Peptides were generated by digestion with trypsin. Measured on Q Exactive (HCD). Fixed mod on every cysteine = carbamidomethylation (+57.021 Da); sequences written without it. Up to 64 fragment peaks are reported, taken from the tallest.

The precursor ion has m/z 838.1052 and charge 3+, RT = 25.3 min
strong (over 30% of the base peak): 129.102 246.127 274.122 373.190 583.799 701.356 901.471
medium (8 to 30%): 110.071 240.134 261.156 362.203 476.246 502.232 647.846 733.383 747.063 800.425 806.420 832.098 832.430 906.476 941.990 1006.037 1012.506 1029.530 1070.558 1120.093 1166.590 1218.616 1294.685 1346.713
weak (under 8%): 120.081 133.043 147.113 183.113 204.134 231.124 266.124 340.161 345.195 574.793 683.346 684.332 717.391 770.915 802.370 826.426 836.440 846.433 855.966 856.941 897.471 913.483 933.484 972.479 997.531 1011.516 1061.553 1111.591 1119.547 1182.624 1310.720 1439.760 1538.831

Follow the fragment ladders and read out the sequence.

Given a precursor m/z of 838.1052 and a charge of 3+, the neutral mass equals 2511.294 Da.

Beginning at water plus a proton (19.018), read the y ions from the C-terminus:
y1 147.113: +128.095 = K
y2 204.134: +57.021 = G
y3 261.156: +57.022 = G
y4 362.203: +101.047 = T
y5 476.246: +114.043 = N
y7 701.356: +225.110 = a gap that fits P + Q (order open)
y8 800.425: +99.069 = V
y9 901.471: +101.046 = T
y10 1029.530: +128.059 = Q
y11 1166.590: +137.060 = H
y12 1294.685: +128.095 = K
From the last y ion to the whole peptide (MH+): 1217.62 = a gap that this step does not resolve

b series from the N-terminal end, starting value H+ (1.007):
b2 274.122: +273.115 = a gap that fits C(+57.02) + L/I, or S + W (order open)
b3 373.190: +99.068 = V
b4 502.232: +129.042 = E
b ion 802.370: +300.138 = a gap that fits H + Y, or N + W (order open)
b ion 972.479: +170.109 = a gap that fits A + V, or G + L/I (order open)
b ion 1119.547: +147.068 = F
b ion 1218.616: +99.069 = V
b ion 1346.713: +128.097 = K

Together the steps give [gap 273.115]VE[gap 300.138][gap 170.109]FVKHQTV[gap 225.110]NTGGK, with each open stretch written as its mass.

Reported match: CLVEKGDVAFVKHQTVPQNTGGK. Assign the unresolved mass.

Gap 273.115 -> C[+57.0215]L (273.115)
Gap 300.138 -> KGD (300.143)
Gap 170.109 -> VA (170.106)
Gap 225.110 -> PQ (225.111)
Whole peptide: calculated 2511.290 Da, measured 2511.294.

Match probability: 99%
Annotated peaks: 147.113 y1; 204.134 y2; 261.156 y3; 362.203 y4; 476.246 y5; 701.356 y7; 800.425 y8; 901.471 y9; 1029.530 y10; 1166.590 y11; 583.799 y11²⁺; 1294.685 y12; 647.846 y12²⁺; 770.915 y14²⁺; 855.966 y16²⁺; 913.483 y17²⁺; 941.990 y18²⁺; 1006.037 y19²⁺; 1070.558 y20²⁺; 1120.093 y21²⁺; 747.063 y21³⁺; 274.122 b2; 373.190 b3; 502.232 b4; 802.370 b7; 972.479 b9; 1119.547 b10; 1218.616 b11; 1346.713 b12; 806.420 b14²⁺; 856.941 b15²⁺; 906.476 b16²⁺; 129.102 y1-H2O; 683.346 y7-H2O; 684.332 y7-NH3; 1011.516 y10-H2O; 1012.506 y10-NH3; 574.793 y11-H2O²⁺; 933.484 y18-NH3²⁺; 997.531 y19-NH3²⁺; 1061.553 y20-H2O²⁺; 733.383 b13-H2O²⁺; 897.471 b16-H2O²⁺; 133.043 a1; 246.127 a2; 345.195 a3; 832.098 precursor-H2O³⁺; 832.430 precursor-NH3³⁺; 266.124 int. HQ; 340.161 int. PQN; 110.071 imm H; 120.081 imm F